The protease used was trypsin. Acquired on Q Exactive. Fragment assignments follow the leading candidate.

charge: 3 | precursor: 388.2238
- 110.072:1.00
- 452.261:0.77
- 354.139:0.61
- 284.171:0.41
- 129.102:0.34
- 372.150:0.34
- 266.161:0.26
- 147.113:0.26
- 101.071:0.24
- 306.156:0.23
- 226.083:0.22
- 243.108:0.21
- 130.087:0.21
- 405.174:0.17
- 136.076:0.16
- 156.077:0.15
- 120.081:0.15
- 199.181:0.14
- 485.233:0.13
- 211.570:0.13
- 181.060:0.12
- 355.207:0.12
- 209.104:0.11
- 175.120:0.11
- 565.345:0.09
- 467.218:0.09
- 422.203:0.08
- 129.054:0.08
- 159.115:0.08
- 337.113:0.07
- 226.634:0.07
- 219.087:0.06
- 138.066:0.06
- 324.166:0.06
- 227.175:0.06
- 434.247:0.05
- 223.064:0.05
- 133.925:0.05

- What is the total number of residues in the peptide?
  10 amino acid residues.

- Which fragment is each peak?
  147.113 is y1 | 284.171 is y2 | 355.207 is y3 | 452.261 is y4 | 226.634 is y4²⁺ | 565.345 is y5 | 372.150 is b3 | 485.233 is b4 | 129.102 is y1-H2O | 130.087 is y1-NH3 | 266.161 is y2-H2O | 434.247 is y4-H2O | 226.083 is b2-H2O | 354.139 is b3-H2O | 199.181 is internal LI-CO | 209.104 is internal AH | 227.175 is internal LI | 243.108 is internal NQ | 306.156 is internal PAH | 101.071 is imm(Q) | 110.072 is imm(H)

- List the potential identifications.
    ENQLILPAHK - 0.99

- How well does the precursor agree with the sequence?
  Error -0.9 ppm vs. calculated m/z 388.2241.

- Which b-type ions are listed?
  b3 and b4.

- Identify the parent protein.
  Uroporphyrinogen-III synthase (hemD, P21248), residues 82 to 91.